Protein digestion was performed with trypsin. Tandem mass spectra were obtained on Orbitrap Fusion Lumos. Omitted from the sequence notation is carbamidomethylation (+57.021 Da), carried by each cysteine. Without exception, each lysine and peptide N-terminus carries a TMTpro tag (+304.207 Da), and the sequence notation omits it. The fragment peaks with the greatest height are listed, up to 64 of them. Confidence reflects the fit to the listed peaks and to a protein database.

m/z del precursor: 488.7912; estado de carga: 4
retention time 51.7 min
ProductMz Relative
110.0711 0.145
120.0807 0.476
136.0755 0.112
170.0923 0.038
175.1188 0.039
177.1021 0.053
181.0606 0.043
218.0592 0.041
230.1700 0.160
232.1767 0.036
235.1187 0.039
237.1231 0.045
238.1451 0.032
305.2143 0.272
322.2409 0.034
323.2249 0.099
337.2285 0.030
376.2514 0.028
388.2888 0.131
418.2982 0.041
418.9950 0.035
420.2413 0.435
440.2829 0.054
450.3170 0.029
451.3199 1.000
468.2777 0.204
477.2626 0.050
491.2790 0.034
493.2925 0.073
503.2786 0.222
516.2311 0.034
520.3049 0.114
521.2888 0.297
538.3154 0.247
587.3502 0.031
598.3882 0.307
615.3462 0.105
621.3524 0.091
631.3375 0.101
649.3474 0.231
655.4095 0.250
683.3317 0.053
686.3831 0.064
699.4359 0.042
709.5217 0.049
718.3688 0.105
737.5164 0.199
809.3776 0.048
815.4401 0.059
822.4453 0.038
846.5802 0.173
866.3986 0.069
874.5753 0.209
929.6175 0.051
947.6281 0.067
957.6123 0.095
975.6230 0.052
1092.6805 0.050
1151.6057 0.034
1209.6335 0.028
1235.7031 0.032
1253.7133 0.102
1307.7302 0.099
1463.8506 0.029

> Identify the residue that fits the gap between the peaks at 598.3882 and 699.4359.
Between the peaks lies a gap of 101.0477, matching threonine (T), for which the residue mass is 101.0477.

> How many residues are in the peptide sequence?
Number of residues: 8.

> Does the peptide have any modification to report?
None.

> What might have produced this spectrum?
1. KHTYDTFK 99%

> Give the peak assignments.
451.3199 -> y1; 598.3882 -> y2; 699.4359 -> y3; 737.5164 -> b1; 874.5753 -> b2; 975.6230 -> b3; 1253.7133 -> b5; 957.6123 -> b3-H2O; 1235.7031 -> b5-H2O; 709.5217 -> a1; 846.5802 -> a2; 947.6281 -> a3; 110.0711 -> Imm-H; 120.0807 -> Imm-F; 136.0755 -> Imm-Y; 305.2143 -> tag ion

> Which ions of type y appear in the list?
y1, y2 and y3.

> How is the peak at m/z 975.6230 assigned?
m/z 975.6230 represents b3, namely the first 3 residues (KHT), charge 1+.

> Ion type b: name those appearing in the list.
b1, b2, b3 and b5.

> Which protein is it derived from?
Interferon-related developmental regulator 1 (Ifrd1, P19182), residues 369 to 376.